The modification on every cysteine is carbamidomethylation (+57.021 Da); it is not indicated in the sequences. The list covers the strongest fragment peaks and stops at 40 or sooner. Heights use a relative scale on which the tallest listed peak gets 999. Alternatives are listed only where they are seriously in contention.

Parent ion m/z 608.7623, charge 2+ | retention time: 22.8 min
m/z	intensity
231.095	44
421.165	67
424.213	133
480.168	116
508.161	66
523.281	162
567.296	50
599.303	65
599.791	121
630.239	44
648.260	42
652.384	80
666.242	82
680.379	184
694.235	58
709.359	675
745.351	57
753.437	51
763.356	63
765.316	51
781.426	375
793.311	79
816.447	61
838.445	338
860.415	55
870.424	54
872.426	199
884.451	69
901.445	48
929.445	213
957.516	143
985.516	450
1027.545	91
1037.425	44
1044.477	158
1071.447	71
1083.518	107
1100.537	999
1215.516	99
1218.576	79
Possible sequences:
- GDDGYWVYNK [99%]
Modifications: none; Chemical formula: C56H73N13O18; Calculated monoisotopic mass: 1215.5197 Da; Error: -7.9 ppm; Matched intensity: 34%; Bonds covered: 6 of 9; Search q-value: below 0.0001; Protein's organism: Periconia digitata; Stretches of unproven order: G1-D2, Y8-K10
Labelled peaks:
231.095	44	unknown
421.165	67	unknown
424.213	133	y3
480.168	116	a5
508.161	66	b5
523.281	162	y4
567.296	50	unknown
599.303	65	unknown
599.791	121	unknown
630.239	44	unknown
648.260	42	unknown
652.384	80	unknown
666.242	82	a6
680.379	184	unknown
694.235	58	b6
709.359	675	y5
745.351	57	unknown
753.437	51	unknown
763.356	63	unknown
765.316	51	a7
781.426	375	unknown
793.311	79	b7
816.447	61	unknown
838.445	338	unknown
860.415	55	unknown
870.424	54	unknown
872.426	199	y6
884.451	69	unknown
901.445	48	unknown
929.445	213	y7
957.516	143	unknown
985.516	450	unknown
1027.545	91	unknown
1037.425	44	unknown
1044.477	158	y8
1071.447	71	unknown
1083.518	107	unknown
1100.537	999	unknown
1215.516	99	unknown
1218.576	79	unknown

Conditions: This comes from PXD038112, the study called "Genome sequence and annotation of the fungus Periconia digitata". Sample from Periconia digitata. Experimental condition: strain: Y3 (CNCM I-4278); material: mycelium. Digestion was done with trypsin. MS used: timsTOF Pro.